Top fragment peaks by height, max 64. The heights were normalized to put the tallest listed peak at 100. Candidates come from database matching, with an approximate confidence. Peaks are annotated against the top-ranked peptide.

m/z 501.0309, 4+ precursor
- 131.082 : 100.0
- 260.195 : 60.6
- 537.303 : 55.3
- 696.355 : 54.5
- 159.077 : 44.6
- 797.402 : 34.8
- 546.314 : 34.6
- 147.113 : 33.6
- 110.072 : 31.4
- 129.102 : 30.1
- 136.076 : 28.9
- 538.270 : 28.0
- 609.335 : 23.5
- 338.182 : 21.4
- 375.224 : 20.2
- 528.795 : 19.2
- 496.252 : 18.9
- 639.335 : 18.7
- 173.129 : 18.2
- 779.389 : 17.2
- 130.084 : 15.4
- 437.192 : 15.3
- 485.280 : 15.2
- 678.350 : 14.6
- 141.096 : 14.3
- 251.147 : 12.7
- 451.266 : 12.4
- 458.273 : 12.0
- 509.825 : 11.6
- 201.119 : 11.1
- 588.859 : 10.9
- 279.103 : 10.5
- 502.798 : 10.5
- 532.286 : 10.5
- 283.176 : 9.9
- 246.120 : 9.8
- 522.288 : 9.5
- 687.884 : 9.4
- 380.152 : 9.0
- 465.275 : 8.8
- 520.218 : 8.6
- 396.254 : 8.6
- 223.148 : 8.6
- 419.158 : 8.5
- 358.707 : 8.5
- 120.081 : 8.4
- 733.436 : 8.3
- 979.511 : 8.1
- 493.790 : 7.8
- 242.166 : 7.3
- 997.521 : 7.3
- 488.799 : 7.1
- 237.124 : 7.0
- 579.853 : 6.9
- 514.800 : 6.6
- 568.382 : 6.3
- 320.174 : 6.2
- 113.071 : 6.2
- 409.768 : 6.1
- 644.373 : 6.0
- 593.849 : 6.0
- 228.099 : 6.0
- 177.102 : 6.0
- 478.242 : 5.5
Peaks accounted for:
y1 +K: 147.113
y2 +L: 260.195
y3 +D: 375.224
y5 +TY: 639.335
y5 2+: 320.174
y6 +G: 696.355
y7 +T: 797.402
y9 +SI: 997.521
b2 +SA: 159.077
b5 +SLH: 496.252
b6 +L: 609.335
b9 2+ +PK(cam)L: 502.798
b10 2+ +S: 546.314
y1-H2O: 129.102
y6-H2O: 678.350
y7-H2O: 779.389
y9-H2O: 979.511
y12-H2O 2+: 687.884
b3-H2O: 228.099
b5-H2O: 478.242
b9-H2O 2+: 493.790
b11-H2O 2+: 593.849
b12-H2O 2+: 644.373
a2: 131.082
int(PK(cam)): 283.176
int(SLH): 338.182
int(SLHL): 451.266
imm(H): 110.072
imm(Y): 136.076
Peptide: SASLHLPK(cam)LSITGTYDLK
Assignment confidence: 70%
Also possible: none

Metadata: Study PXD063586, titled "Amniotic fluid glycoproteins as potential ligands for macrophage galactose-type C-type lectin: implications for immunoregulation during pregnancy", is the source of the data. Sampled organism(s): Homo sapiens. Conditions of this sample: material: amniotic fluid. The enzyme used for digestion was trypsin. Tandem mass spectra were obtained on Orbitrap Exploris 480.